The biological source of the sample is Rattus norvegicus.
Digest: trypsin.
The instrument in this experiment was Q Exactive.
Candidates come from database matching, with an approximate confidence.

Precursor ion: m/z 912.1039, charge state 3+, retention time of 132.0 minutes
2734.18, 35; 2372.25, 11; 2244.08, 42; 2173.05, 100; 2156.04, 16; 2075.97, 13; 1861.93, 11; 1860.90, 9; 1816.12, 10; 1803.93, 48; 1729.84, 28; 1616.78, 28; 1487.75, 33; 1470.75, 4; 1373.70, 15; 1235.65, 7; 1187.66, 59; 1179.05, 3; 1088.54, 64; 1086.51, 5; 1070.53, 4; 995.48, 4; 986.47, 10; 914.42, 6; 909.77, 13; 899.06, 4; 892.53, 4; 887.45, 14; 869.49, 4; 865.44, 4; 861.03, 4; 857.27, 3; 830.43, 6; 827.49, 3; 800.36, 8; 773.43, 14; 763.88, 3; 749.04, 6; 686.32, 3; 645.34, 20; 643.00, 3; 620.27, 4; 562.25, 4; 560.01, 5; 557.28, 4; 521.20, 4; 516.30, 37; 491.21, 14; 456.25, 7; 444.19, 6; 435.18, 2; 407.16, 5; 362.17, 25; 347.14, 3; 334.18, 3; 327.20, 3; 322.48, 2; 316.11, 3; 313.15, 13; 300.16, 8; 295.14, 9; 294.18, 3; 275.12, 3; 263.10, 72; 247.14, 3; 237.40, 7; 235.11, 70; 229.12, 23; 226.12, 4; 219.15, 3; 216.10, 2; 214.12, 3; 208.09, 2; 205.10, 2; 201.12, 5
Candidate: DFVEAPSQMLENWVWEKEPLMR
Probability: 99%
Close rivals: nothing close
Monoisotopic mass: 2733.2931 Da
Precursor mass error: -1.2 ppm
Matched intensity: 67%
Backbone bonds with an ion: 14 of 21
Species: Rattus norvegicus
Order not fixed by the main ion series: D1-F2, S7-Q8, W13-V14, W15-E16, P19-R22
Annotated peaks: internal-VE-28 201.12, internal-SQ 216.10, internal-FV-28 219.15, internal-VE 229.12, a2 235.11, internal-FV 247.14, b2 263.10, internal-PSQ-18 295.14, internal-VEA 300.16, internal-PSQ 313.15, a3 334.18, internal-SQM 347.14, b3 362.17, internal-PSQM 444.19, b4 491.21, y4 516.30, internal-PSQML 557.28, b5 562.25, y5 645.34, y6 773.43, y13^2+ 865.44, y15-17^2+ 986.47, y8-18 1070.53, y8 1088.54, y10 1373.70, y11 1487.75, y12 1616.78, y13 1729.84, y14 1860.90, y16 2075.97, y17-17 2156.04, y17 2173.05, y18 2244.08